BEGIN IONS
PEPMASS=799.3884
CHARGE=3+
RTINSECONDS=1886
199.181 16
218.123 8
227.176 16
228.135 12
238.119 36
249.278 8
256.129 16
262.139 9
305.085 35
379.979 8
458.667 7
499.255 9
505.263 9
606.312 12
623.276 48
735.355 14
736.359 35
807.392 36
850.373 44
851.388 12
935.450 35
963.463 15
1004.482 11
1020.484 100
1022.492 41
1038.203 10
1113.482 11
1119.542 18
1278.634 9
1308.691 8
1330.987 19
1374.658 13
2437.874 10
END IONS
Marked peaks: 262.139: y2; 505.263: y5; 606.312: y6; 735.355: y7; 850.373: y8; 963.463: y9; 1020.484: y10; 1374.658: y14; 228.135: b2; 623.276: b5; 736.359: b6; 807.392: b7; 935.450: b8; 1022.492: b9; 1119.542: b10; 1004.482: b9-H2O; 238.119: PGT-H2O internal; 256.129: PGT internal
Match: INEHEIAQSPGTVGLDETGSVDK
Chance of being right: 99%
Could also be: none found
Mods: none
Elemental formula: C100H162N28O40
Precursor mass error: -2.9 ppm
Matched intensity: 73%
Cleavages seen: 14 of 22
From protein: Trehalose-6-phosphate phosphatase (SMACR_07606, A0A8S9A197)
Organism: Sordaria macrospora

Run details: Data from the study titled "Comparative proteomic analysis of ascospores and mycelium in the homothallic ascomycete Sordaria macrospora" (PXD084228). The sample is from Sordaria macrospora. Recorded for this sample: genotype: wild type; medium: SWG medium. Proteolytic enzyme: trypsin. The instrument in this experiment was Q Exactive HF; ions were fragmented by HCD.